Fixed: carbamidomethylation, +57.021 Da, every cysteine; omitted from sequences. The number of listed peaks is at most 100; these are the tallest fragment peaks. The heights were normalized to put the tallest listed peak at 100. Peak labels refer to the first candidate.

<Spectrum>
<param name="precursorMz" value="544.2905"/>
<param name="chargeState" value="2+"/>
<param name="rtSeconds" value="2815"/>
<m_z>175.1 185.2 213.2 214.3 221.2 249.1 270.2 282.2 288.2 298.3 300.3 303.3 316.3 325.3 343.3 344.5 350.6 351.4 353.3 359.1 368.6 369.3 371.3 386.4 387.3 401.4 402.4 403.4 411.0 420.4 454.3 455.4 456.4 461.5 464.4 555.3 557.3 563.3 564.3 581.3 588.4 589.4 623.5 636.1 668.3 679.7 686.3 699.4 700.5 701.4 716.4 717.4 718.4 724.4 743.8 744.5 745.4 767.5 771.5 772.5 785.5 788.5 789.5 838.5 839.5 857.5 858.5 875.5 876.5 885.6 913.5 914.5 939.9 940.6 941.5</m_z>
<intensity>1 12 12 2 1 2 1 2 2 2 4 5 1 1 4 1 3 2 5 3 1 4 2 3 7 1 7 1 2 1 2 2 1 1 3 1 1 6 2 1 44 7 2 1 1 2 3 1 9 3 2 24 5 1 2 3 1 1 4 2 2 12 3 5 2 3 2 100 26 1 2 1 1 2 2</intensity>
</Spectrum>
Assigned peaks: a2 at 185.2; b2 at 213.2; b3-H2O at 282.2; b3 at 300.3; y2 at 303.3; a4 at 343.3; b4-H2O at 353.3; y3 at 402.4; y3 13C at 403.4; y5 at 588.4; y5 13C at 589.4; b7 at 686.3; y6-NH3 at 700.5; y6-NH3 13C at 701.4; y6 at 717.4; y6 13C at 718.4; y7-NH3 at 771.5; y7-NH3 13C at 772.5; b8 at 785.5; y7 at 788.5; y7 13C at 789.5; y8-H2O at 857.5; y8 at 875.5; y8 13C at 876.5; b9 at 913.5; b9 13C at 914.5
Call: VISAEGEVQR (confident, 99%)
Modifications: none | Chemical formula: C45H78N14O17 | Calculated mass: 1086.5669 Da | Precursor error: -0.5 ppm | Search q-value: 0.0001 | Stretches of unproven order: V1-I2, G6-E7

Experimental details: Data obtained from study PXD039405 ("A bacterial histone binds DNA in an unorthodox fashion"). Recorded for this sample: organism: Bdellovibrio bacteriovorus; material: cells; extract: sucrose gradient top fraction (soluble cytosolic proteins); method: LTQ Orbitrap Velos, CID, 120 min stepped gradient. Cleavage enzyme: trypsin. Fragmentation by CID. The fragment scans are low resolution (about ±0.5 m/z).